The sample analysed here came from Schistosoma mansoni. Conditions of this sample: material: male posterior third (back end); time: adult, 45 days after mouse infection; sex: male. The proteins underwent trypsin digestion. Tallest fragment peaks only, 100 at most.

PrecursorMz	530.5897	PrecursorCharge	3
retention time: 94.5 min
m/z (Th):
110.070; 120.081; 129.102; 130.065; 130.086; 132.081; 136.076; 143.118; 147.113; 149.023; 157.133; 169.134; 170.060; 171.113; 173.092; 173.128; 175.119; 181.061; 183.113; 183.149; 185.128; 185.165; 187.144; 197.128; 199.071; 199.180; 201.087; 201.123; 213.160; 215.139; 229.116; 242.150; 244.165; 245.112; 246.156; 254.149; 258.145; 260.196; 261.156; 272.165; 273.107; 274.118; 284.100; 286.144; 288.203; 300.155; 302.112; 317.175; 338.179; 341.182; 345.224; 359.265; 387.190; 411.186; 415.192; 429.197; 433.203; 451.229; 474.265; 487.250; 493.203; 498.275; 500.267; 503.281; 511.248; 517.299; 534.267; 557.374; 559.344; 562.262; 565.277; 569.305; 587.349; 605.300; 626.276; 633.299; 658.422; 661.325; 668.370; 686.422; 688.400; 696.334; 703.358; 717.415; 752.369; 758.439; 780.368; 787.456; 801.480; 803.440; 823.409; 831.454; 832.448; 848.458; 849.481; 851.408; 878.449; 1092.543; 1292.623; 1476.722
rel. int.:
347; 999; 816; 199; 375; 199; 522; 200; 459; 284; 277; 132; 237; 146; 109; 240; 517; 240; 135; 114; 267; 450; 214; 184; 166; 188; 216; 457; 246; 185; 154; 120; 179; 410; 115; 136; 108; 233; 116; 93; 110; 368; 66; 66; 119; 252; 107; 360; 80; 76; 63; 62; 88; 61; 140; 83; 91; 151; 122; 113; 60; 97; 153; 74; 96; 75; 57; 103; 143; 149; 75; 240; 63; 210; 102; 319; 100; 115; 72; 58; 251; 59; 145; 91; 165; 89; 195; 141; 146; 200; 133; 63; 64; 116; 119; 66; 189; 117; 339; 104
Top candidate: REEFAFAIDSYNK
Confidence: almost certain, 99%
Monoisotopic mass: 1588.7522 Da; Precursor error: -3.1 ppm; Explained intensity: 27%; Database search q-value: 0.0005; Precursor neutral mass: 1588.747 Da
Ions assigned: 120.081 Imm-F, 129.102 y1-H2O, 130.086 y1-NH3, 136.076 Imm-Y, 147.113 y1, 261.156 y2, 415.192 b3, 511.248 y4, 534.267 a4, 562.262 b4, 605.300 a5, 626.276 y5, 633.299 b5, 752.369 a6, 780.368 b6, 823.409 a7, 851.408 b7